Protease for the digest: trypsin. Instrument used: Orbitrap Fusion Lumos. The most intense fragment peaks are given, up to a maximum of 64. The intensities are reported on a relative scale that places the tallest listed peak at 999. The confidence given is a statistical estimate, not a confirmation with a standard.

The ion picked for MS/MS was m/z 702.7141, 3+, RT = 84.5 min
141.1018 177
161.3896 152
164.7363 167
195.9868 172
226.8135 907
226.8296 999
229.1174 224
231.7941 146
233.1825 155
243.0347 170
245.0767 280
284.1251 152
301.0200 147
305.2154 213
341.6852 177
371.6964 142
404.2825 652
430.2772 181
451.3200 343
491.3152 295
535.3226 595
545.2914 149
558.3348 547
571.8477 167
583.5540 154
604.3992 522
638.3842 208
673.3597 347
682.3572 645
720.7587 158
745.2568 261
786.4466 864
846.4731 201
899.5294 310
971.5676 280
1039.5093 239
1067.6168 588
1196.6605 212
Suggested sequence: (+304.21)-VMM(+15.99)IDEPAILDQAIAR, 0.98
Modified residues: a TMTpro tag on the N-terminus and oxidation on M3
Molecular formula: C85[13C]7H157N21[15N]2O28S2
Precursor error: +0.9 ppm
Bond coverage: 10 of 15
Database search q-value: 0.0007
Fragment ions: 786.4466 (y7) | 404.2825 (b1) | 682.3572 (b3) | 535.3226 (b2) | 1067.6168 (y10) | 558.3348 (y5) | 673.3597 (y6) | 899.5294 (y8) | 245.0767 (internal DE) | 1039.5093 (b6) | 229.1174 (internal ID) | 305.2154 (cleaved tag) | 1196.6605 (y11) | 846.4731 (b5-64) | 430.2772 (y4)